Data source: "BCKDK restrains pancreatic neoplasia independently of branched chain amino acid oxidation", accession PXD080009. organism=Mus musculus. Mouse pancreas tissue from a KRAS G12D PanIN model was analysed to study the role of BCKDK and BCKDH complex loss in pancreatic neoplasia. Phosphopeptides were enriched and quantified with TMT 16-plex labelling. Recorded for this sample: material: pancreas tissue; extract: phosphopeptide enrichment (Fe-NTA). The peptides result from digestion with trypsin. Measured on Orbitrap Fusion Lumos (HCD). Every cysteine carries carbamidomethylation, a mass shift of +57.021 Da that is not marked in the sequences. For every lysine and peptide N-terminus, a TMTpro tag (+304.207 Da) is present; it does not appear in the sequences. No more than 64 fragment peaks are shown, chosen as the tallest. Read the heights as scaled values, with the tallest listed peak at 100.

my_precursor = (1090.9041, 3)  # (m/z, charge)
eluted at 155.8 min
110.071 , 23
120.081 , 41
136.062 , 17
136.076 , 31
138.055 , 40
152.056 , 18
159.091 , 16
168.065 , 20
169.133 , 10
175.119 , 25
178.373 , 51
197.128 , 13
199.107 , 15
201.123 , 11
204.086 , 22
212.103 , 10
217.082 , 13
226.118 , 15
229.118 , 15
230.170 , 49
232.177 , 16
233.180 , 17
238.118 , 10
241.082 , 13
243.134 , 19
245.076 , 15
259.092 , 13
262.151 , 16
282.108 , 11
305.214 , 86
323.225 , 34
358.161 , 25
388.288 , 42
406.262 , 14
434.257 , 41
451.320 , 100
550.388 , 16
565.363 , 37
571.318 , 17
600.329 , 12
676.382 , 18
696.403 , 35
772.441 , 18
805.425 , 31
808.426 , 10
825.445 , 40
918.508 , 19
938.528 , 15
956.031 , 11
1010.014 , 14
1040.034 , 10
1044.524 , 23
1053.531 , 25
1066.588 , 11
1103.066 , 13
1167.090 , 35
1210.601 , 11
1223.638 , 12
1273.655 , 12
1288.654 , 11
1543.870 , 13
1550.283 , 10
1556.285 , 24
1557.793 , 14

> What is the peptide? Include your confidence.
1) ELEEISERLEEAGGATSVQIEMNK [high, 99%]

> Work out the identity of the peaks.
305.214 is intact tag | 406.262 is a(1) | 434.257 is b(1) | 451.320 is y(1) | 565.363 is y(2) | 676.382 is b(3) | 696.403 is y(3) | 805.425 is b(4) | 808.426 is y(4)-NH3 | 825.445 is y(4) | 918.508 is b(5) | 938.528 is y(5) | 1010.014 is b(16)²⁺ | 1044.524 is b(17)-H2O²⁺ | 1053.531 is b(17)²⁺ | 1066.588 is y(6) | 1103.066 is b(18)²⁺ | 1167.090 is b(19)²⁺ | 1223.638 is b(20)²⁺ | 1273.655 is b(8)-NH3

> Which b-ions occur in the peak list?
b1, b3, b4, b5, b16, b17, b18, b19 and b20.

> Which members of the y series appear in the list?
y1, y2, y3, y4, y5 and y6.